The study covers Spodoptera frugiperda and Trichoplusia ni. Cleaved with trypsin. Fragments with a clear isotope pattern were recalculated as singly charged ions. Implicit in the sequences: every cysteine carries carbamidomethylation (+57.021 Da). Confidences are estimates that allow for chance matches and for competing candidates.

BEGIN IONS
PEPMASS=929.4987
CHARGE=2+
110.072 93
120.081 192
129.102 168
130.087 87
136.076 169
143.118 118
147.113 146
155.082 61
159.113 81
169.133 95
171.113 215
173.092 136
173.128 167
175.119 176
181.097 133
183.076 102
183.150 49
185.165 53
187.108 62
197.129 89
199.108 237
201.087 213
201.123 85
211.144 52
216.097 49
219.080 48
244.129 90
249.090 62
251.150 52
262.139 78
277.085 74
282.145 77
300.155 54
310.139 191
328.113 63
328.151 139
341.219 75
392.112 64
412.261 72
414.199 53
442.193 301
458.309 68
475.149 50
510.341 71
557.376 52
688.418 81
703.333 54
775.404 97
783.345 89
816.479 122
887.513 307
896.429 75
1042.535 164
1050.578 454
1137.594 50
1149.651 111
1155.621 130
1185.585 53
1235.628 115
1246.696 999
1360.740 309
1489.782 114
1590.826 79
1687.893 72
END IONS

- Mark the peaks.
  Imm-Y at 136.076, a2+ at 143.118, internal VP-CO at 169.133, b2+ at 171.113, y1+ at 175.119, internal PT-H2O at 181.097, internal VP at 197.129, internal PT at 199.108, internal PTE-H2O at 310.139, internal PTE at 328.151, internal PTEN at 442.193, y4+ at 458.309, y5+ at 557.376, y6+ at 688.418, y7+ at 816.479, y8+ at 887.513, y9+ at 1050.578, y10+ at 1149.651, y11+ at 1246.696, y12+ at 1360.740, y13+ at 1489.782, y14+ at 1590.826, y15+ at 1687.893

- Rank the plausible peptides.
  AVPTENPVYAQMVALVR
Confidence: secure, 99%